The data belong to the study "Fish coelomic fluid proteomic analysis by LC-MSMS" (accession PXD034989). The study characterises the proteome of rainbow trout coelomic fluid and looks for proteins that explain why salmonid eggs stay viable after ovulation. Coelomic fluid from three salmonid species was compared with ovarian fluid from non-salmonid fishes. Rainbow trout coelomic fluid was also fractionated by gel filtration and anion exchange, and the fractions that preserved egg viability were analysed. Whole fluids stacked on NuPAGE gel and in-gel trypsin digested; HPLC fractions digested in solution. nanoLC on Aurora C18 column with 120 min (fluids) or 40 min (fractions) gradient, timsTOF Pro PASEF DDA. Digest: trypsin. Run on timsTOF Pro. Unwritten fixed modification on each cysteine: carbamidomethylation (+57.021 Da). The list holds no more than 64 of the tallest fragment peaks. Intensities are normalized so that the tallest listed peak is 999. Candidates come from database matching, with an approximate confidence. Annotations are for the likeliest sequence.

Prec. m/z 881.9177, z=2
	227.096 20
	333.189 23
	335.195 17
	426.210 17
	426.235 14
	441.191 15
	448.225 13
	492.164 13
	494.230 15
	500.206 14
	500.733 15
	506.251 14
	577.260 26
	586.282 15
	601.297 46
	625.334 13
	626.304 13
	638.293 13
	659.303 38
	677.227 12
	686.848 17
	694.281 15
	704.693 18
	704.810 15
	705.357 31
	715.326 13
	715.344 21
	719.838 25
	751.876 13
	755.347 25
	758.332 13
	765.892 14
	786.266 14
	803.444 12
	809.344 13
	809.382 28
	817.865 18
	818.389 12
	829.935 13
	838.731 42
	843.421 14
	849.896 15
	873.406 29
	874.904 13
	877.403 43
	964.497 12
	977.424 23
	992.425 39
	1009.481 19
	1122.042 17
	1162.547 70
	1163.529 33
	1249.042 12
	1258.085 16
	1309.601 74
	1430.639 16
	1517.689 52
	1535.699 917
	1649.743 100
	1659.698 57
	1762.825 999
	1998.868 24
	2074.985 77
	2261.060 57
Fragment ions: y2 (333.189), y3 (448.225), y4 (577.260), y5 (705.357), y7 (877.403), y8 (992.425), y10 (1162.547), y11 (1309.601), y13 (1535.699), y14 (1649.743), b5 (601.297), b13 (1430.639), y13-H2O (1517.689), precursor-NH3++ (873.406), precursor (1762.825), PEFGLD internal (659.303)
Likeliest peptide: LNPEFGLDGDKEDWK
Estimated probability: 99%
Also possible: none
PTMs: none
Elemental formula: C79H115N19O27
Monoisotopic mass: 1761.8210 Da
Error: -0.1 ppm
Intensity explained: 73%
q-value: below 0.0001
Order taken from the database: P3-E4, G6-L7, G9-D10, W14-K15